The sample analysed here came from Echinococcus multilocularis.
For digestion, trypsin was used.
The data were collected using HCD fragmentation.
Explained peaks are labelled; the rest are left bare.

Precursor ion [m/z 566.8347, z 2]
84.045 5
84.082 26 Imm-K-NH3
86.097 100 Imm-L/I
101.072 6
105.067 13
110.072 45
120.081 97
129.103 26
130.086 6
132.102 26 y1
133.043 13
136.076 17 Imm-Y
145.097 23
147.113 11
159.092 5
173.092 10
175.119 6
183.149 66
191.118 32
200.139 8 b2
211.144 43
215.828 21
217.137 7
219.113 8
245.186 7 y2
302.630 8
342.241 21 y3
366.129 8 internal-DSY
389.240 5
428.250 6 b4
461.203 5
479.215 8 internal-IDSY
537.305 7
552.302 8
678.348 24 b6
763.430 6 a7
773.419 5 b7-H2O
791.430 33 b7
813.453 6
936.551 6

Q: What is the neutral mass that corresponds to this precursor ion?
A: The value is 1131.655 Da, the product of (m/z − 1.00728) and 2.

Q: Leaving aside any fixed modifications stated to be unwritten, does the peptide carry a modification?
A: No.

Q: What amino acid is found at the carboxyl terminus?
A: Leucine or isoleucine, written L/I.

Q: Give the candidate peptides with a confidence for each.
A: AKIDSYIPIL
Certainty: secure